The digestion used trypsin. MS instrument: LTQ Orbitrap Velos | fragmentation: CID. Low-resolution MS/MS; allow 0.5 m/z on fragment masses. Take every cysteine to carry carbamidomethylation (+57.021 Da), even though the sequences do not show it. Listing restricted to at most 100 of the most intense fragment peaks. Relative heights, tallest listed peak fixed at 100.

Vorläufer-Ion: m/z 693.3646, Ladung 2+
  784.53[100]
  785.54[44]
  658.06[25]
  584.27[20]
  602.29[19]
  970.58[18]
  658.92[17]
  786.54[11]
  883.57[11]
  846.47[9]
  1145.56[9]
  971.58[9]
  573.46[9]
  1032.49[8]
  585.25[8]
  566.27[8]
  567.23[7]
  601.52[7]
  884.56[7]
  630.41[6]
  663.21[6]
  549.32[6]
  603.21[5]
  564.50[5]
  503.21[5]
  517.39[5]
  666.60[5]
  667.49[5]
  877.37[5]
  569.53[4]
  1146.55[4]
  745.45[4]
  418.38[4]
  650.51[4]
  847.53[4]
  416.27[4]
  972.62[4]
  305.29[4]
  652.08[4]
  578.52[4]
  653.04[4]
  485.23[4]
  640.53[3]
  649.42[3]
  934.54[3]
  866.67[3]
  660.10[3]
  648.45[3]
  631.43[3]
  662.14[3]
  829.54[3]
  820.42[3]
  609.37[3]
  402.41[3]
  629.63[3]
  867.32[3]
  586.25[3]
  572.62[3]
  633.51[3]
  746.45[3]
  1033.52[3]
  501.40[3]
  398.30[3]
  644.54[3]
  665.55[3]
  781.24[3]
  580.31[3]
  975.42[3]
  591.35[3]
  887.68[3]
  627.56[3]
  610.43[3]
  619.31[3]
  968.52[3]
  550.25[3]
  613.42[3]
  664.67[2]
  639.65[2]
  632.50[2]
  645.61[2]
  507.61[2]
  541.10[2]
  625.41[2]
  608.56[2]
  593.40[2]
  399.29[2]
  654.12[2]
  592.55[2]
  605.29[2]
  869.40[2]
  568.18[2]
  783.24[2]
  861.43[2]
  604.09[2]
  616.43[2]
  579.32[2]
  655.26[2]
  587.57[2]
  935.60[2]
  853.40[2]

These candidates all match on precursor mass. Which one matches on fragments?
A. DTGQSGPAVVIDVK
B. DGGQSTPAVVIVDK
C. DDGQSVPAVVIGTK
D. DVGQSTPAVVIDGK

C, i.e. DDGQSVPAVVIGTK.

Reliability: 0.99
Ion assignments:
- y3, 305.29
- b4, 416.27
- y4, 418.38
- b5-H2O, 485.23
- b5, 503.21
- y5, 517.39
- b6-H2O, 584.27
- b6, 602.29
- b6 isotope, 603.21
- y6, 616.43
- y8, 784.53
- y8 isotope, 785.54
- b9, 869.40
- y9, 883.57
- y9 isotope, 884.56
- b10, 968.52
- y10, 970.58
- y10 isotope, 971.58